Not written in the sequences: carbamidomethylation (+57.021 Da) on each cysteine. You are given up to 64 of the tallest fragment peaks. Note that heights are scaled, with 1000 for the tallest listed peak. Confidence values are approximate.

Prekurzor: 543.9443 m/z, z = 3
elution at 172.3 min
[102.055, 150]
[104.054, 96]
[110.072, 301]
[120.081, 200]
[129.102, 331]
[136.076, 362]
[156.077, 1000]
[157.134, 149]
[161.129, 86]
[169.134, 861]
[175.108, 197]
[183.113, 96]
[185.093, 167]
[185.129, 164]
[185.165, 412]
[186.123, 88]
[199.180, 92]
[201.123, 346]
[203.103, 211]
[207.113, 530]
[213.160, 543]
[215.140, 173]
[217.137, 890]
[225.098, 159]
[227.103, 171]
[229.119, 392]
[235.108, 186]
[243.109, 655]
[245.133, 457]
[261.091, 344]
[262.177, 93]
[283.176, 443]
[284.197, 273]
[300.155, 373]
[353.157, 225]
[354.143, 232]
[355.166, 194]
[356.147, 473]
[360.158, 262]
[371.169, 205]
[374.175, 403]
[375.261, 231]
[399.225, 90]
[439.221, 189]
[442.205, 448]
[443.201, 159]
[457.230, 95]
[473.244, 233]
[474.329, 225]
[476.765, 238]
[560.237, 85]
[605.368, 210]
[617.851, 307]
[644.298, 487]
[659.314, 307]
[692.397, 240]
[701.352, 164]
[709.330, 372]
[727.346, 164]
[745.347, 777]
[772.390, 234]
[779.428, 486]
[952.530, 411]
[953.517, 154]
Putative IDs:
#1 IMEVIDAITTTAQSH [high, 99%]
Elemental formula: C69H116N18O25S; Calculated mass: 1628.8080 Da; Error: +1.9 ppm; Bonds covered: 11 of 14; Protein: ATP-dependent 6-phosphofructokinase, liver type (PFKL, P17858)
Explained peaks:
y1 156.077
y2 243.109
y3 371.169
y4 442.205
y6 644.298
y7 745.347
b2 245.133
b3 374.175
b4 473.244
b6 701.352
b7 772.390
y2-H2O 225.098
y3-H2O 353.157
y3-NH3 354.143
y7-H2O 727.346
a2 217.137
internal-IDA 300.155
internal-MEV 360.158
internal-VIDA 399.225
internal-EVID 457.230
imm. E 102.055
imm. M 104.054
imm. H 110.072

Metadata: organism=Homo sapiens. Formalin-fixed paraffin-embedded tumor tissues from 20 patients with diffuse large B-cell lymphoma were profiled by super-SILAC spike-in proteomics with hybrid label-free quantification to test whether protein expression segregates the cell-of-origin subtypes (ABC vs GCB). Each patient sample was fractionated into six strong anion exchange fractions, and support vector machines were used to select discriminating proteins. Experimental condition: material: formalin-fixed paraffin-embedded tumor tissue; clinical group: diffuse large B-cell lymphoma; mixed: patient tumor and super-SILAC cell line standard; extract: tryptic peptides, strong anion exchange fractionation. For these spectra the fragmentation method was HCD.